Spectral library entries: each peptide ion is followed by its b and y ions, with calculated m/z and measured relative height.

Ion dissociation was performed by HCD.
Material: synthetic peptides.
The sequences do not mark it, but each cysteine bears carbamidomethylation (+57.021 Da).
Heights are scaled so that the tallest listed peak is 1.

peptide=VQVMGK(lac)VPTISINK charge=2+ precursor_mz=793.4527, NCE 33
[
147.113 <0.03> "y_1"
228.134 <1.00> "b_2"
261.156 <0.12> "y_2"
327.203 <0.41> "b_3"
374.240 <0.05> "y_3"
458.243 <0.02> "b_4"
461.272 <0.28> "y_4"
515.265 <0.01> "b_5"
574.356 <0.07> "y_5"
675.404 <0.03> "y_6"
715.381 <0.08> "b_6"
772.456 <0.87> "y_7"
814.449 <0.03> "b_7"
871.525 <0.23> "y_8"
1071.641 <0.07> "y_9"
1128.662 <0.35> "y_10"
1259.703 <0.28> "y_11"
1358.771 <0.20> "y_12"
]

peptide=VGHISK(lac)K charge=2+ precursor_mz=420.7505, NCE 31
[
147.113 <0.11> "y_1"
157.097 <0.04> "b_2"
294.156 <0.25> "b_3"
342.706 <1.00> "y_5^2+"
347.229 <0.11> "y_2"
347.698 <0.01> "b_6^2+"
407.240 <0.04> "b_4"
434.261 <0.36> "y_3"
494.272 <0.02> "b_5"
547.345 <0.55> "y_4"
684.404 <0.16> "y_5"
694.388 <0.01> "b_6"
]

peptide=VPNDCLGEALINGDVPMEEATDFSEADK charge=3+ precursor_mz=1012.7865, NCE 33
[
147.113 <0.17> "y_1"
197.128 <0.06> "b_2"
262.140 <0.21> "y_2"
333.177 <0.21> "y_3"
406.177 <0.15> "y_7^2+"
462.219 <0.19> "y_4"
549.251 <0.31> "y_5"
696.320 <0.41> "y_6"
699.313 <0.17> "b_6"
735.309 <0.25> "y_13^2+"
811.347 <0.30> "y_7"
885.377 <0.41> "b_8"
912.395 <0.41> "y_8"
956.414 <0.67> "b_9"
983.432 <0.46> "y_9"
984.431 <0.21> "y_18^2+"
1069.498 <0.71> "b_10"
1112.474 <0.36> "y_10"
1182.582 <0.23> "b_11"
1241.517 <0.42> "y_11"
1296.625 <0.11> "b_12"
1372.557 <0.22> "y_12"
1468.674 <0.16> "b_14"
1469.610 <1.00> "y_13"
]

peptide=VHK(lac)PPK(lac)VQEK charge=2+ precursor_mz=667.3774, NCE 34
[
147.113 <0.04> "y_1"
237.135 <0.51> "b_2"
276.155 <0.02> "y_2"
404.214 <0.02> "y_3"
416.240 <0.01> "b_6^2+"
437.251 <0.53> "b_3"
449.256 <0.03> "y_7^2+"
503.282 <0.04> "y_4"
549.314 <0.02> "y_8^2+"
617.843 <0.05> "y_9^2+"
703.398 <0.03> "y_5"
800.451 <0.12> "y_6"
831.472 <0.02> "b_6"
897.504 <1.00> "y_7"
930.541 <0.01> "b_7"
1058.599 <0.01> "b_8"
1097.620 <0.23> "y_8"
]

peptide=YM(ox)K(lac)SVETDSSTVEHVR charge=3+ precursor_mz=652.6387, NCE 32
[
175.119 <1.00> "y_1"
206.127 <0.11> "y_3^2+"
274.187 <0.17> "y_2"
311.106 <0.55> "b_2"
320.182 <0.06> "y_5^2+"
370.706 <0.39> "y_6^2+"
411.246 <0.48> "y_3"
413.686 <0.05> "b_6^2+"
457.738 <0.28> "y_8^2+"
464.210 <0.06> "b_7^2+"
511.222 <0.31> "b_3"
540.289 <0.88> "y_4"
565.240 <0.07> "b_9^2+"
565.775 <0.07> "y_10^2+"
598.254 <0.16> "b_4"
630.297 <0.30> "y_11^2+"
639.357 <0.51> "y_5"
679.831 <0.08> "y_12^2+"
697.323 <0.08> "b_5"
723.347 <0.21> "y_13^2+"
740.405 <0.76> "y_6"
823.405 <0.31> "y_14^2+"
826.365 <0.16> "b_6"
827.437 <0.50> "y_7"
891.399 <0.13> "b_15^2+"
914.469 <0.48> "y_8"
927.413 <0.02> "b_7"
1029.496 <0.62> "y_9"
1042.440 <0.07> "b_8"
1129.472 <0.04> "b_9"
1130.544 <0.35> "y_10"
1259.586 <0.26> "y_11"
1358.655 <0.04> "y_12"
1445.687 <0.02> "y_13"
]

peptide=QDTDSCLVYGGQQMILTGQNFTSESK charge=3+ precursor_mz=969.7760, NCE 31
[
147.113 <0.27> "y_1"
234.145 <0.34> "y_2"
244.093 <0.23> "b_2"
363.187 <0.14> "y_3"
450.219 <0.28> "y_4"
460.167 <0.17> "b_4"
547.199 <0.10> "b_5"
551.267 <0.29> "y_5"
606.299 <0.08> "y_11^2+"
698.336 <0.44> "y_6"
707.230 <0.07> "b_6"
728.361 <0.01> "y_13^2+"
812.378 <0.28> "y_7"
820.314 <0.50> "b_7"
884.930 <0.02> "y_16^2+"
919.383 <0.61> "b_8"
940.437 <0.10> "y_8"
994.973 <0.03> "y_18^2+"
997.458 <0.61> "y_9"
1044.507 <0.06> "y_19^2+"
1082.446 <0.28> "b_9"
1098.506 <0.96> "y_10"
1139.467 <0.02> "b_10"
1196.489 <0.08> "b_11"
1211.590 <1.00> "y_11"
1224.580 <0.02> "y_22^2+"
1324.547 <0.14> "b_12"
1324.674 <0.14> "y_12"
1452.606 <0.01> "b_13"
1455.715 <0.38> "y_13"
1583.646 <0.01> "b_14"
]

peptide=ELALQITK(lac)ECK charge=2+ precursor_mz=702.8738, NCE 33
[
147.113 <0.21> "y_1"
243.134 <1.00> "b_2"
314.171 <0.88> "b_3"
425.721 <0.04> "y_6^2+"
427.255 <0.11> "b_4"
555.314 <0.08> "b_5"
636.302 <0.03> "y_4"
1098.604 <0.07> "b_9"
]

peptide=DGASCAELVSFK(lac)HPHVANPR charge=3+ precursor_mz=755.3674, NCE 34
[
173.056 <0.32> "b_2"
175.119 <0.07> "y_1"
244.093 <0.24> "b_3"
272.172 <0.11> "y_2"
331.125 <0.06> "b_4"
347.193 <0.03> "y_6^2+"
386.215 <0.05> "y_3"
395.720 <0.04> "y_7^2+"
457.252 <0.13> "y_4"
464.249 <0.06> "y_8^2+"
556.320 <0.08> "y_5"
564.307 <0.07> "y_9^2+"
637.841 <0.07> "y_10^2+"
681.357 <0.40> "y_11^2+"
693.379 <0.09> "y_6"
730.891 <0.27> "y_12^2+"
787.434 <0.19> "y_13^2+"
790.432 <1.00> "y_7"
851.955 <0.17> "y_14^2+"
887.473 <0.23> "y_15^2+"
927.491 <0.31> "y_8"
1127.607 <0.11> "y_9"
1274.675 <0.04> "y_10"
1361.707 <0.20> "y_11"
1460.776 <0.02> "y_12"
]

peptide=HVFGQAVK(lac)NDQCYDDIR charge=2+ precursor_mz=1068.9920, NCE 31
[
175.119 <0.46> "y_1"
237.135 <1.00> "b_2"
288.203 <0.70> "y_2"
441.224 <0.03> "b_4"
518.257 <0.26> "y_4"
569.283 <0.53> "b_5"
640.320 <0.19> "b_6"
648.820 <0.05> "b_11^2+"
681.320 <0.07> "y_5"
728.836 <0.04> "b_12^2+"
739.389 <0.20> "b_7"
784.854 <0.03> "y_12^2+"
848.883 <0.25> "y_13^2+"
939.505 <0.29> "b_8"
950.928 <0.08> "y_15^2+"
1084.436 <0.03> "y_8"
1168.575 <0.28> "b_10"
1296.633 <0.18> "b_11"
1696.760 <0.13> "y_13"
]

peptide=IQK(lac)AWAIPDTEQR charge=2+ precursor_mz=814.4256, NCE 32
[
175.119 <0.32> "y_1"
242.150 <0.24> "b_2"
303.178 <0.10> "y_2"
432.220 <0.06> "y_3"
442.266 <0.46> "b_3"
513.303 <0.15> "b_4"
533.268 <0.27> "y_4"
558.278 <0.09> "y_9^2+"
593.796 <0.02> "y_10^2+"
648.295 <0.05> "y_5"
663.340 <0.03> "b_11^2+"
693.854 <0.01> "y_11^2+"
699.382 <0.05> "b_5"
745.348 <1.00> "y_6"
770.420 <0.13> "b_6"
858.432 <0.33> "y_7"
883.504 <0.07> "b_7"
929.469 <0.45> "y_8"
1115.548 <0.43> "y_9"
1186.585 <0.29> "y_10"
1325.674 <0.01> "b_11"
1386.701 <0.22> "y_11"
]

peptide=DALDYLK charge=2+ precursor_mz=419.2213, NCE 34
[
147.113 <1.00> "y_1"
187.071 <0.53> "b_2"
260.197 <0.72> "y_2"
300.155 <0.07> "b_3"
423.260 <0.54> "y_3"
538.287 <0.82> "y_4"
651.371 <0.71> "y_5"
722.408 <0.06> "y_6"
]

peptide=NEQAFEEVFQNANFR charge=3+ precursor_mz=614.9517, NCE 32
[
175.119 <0.27> "y_1"
244.093 <0.19> "b_2"
311.159 <0.01> "y_5^2+"
322.187 <0.18> "y_2"
372.151 <0.31> "b_3"
375.188 <0.06> "y_6^2+"
436.230 <0.23> "y_3"
443.188 <0.39> "b_4"
448.722 <0.06> "y_7^2+"
498.257 <0.01> "y_8^2+"
507.267 <0.44> "y_4"
590.257 <0.15> "b_5"
621.310 <1.00> "y_5"
627.299 <0.02> "y_10^2+"
700.833 <0.01> "y_11^2+"
719.299 <0.17> "b_6"
749.369 <0.75> "y_6"
848.342 <0.23> "b_7"
864.902 <0.01> "y_14^2+"
896.437 <0.63> "y_7"
947.411 <0.08> "b_8"
995.506 <0.11> "y_8"
1094.479 <0.01> "b_9"
1124.548 <0.05> "y_9"
1222.537 <0.01> "b_10"
1253.591 <0.01> "y_10"
1400.659 <0.02> "y_11"
]

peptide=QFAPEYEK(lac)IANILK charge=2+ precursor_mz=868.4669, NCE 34
[
147.113 <0.26> "y_1"
260.197 <0.31> "y_2"
276.134 <0.57> "b_2"
347.171 <0.84> "b_3"
373.281 <0.09> "y_3"
487.324 <0.20> "y_4"
558.361 <0.48> "y_5"
573.267 <0.03> "b_5"
671.445 <0.31> "y_6"
695.385 <0.31> "y_11^2+"
871.561 <0.30> "y_7"
1000.604 <0.28> "y_8"
1163.667 <0.51> "y_9"
1292.710 <0.20> "y_10"
1389.762 <1.00> "y_11"
1460.800 <0.28> "y_12"
]